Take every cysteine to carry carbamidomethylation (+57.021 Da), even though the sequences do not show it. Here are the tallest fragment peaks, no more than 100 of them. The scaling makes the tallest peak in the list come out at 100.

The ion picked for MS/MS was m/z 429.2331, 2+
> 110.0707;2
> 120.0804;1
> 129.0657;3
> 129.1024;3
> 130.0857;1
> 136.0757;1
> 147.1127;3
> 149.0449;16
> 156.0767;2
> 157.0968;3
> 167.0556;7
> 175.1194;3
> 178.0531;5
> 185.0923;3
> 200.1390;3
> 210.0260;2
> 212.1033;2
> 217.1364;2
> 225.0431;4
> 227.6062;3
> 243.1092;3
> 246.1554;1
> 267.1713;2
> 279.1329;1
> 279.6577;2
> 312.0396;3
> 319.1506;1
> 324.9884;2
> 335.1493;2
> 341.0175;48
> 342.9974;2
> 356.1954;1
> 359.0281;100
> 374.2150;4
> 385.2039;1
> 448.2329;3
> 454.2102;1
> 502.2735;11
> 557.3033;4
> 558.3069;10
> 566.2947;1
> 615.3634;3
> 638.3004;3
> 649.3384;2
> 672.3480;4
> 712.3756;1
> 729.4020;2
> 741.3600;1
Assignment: GANIQQAR
Confidence in the match: probable
Other candidates: none
Modified residues: none
Molecular formula: C34H60N14O12
Calculated mass: 856.4515 Da
Error: +0.2 ppm
Explained intensity: 12%
Backbone bonds with an ion: 6 of 7
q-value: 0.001
Measured neutral mass: 856.452 Da
Residues whose order the peaks leave open: G1-A2
Matched peaks:
175.1194 → y1
246.1554 → y2
374.2150 → y3
502.2735 → y4
615.3634 → y5
729.4020 → y6
129.0657 → b2
243.1092 → b3
356.1954 → b4
712.3756 → y6-17

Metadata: Sample source (organism): Homo sapiens. The study asks how the ubiquitin ligase adaptor SPOP modifies ZMYND8 in clear cell renal cell carcinoma and drives mTOR inhibitor resistance. For this dataset, tagged ZMYND8 was co-expressed with ubiquitin and SPOP in 293T cells and immunopurified (anti-HA or anti-Flag) to map ubiquitination sites. Peptides were generated by digestion with trypsin. Note that the instrument was LTQ Orbitrap Elite. Charge deconvolution was applied to those fragments whose charge was readable.